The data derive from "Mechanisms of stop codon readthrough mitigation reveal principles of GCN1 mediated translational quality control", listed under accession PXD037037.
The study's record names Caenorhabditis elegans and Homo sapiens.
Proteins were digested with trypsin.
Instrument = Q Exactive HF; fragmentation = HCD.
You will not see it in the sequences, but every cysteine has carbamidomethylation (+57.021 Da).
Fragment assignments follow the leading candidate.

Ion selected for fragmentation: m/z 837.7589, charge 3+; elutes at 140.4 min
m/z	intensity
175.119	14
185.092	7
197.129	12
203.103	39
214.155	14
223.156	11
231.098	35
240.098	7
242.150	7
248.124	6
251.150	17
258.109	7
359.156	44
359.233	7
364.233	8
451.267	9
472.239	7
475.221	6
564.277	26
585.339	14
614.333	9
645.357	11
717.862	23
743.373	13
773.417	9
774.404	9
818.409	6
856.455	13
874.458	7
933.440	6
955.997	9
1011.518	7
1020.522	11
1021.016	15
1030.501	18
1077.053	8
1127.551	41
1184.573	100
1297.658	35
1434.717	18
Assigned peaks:
- y1, 175.12
- y5, 585.34
- y7, 773.42
- y8, 933.44
- y9, 1030.50
- y10, 1127.55
- y10++, 564.28
- y11, 1184.57
- y12, 1297.66
- y13, 1434.72
- y13++, 717.86
- y14++, 774.40
- y16++, 874.46
- y17++, 956.00
- y18++, 1020.52
- y19++, 1077.05
- b2, 231.10
- b3, 359.16
- b4, 472.24
- y18-H2O++, 1011.52
- a2, 203.10
- internal-QI-CO, 214.16
- internal-LH-CO, 223.16
- internal-EQ-H2O, 240.10
- internal-QI, 242.15
- internal-LH, 251.15
- internal-EQ, 258.11
- internal-LLH, 364.23
- internal-SLLH, 451.27
- y18++ M+1, 1021.02
Leading candidate: TEQIEYSLLHIGPPCSTPEALR [0.99]
PTMs: only the fixed ones; Elemental formula: C110H175N29O36S; Calculated mass: 2510.2475 Da; Error: +2.9 ppm; Matched intensity: 86%; Backbone bonds with an ion: 15 of 21; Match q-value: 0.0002; Organism: Caenorhabditis elegans; Neutral mass: 2510.255 Da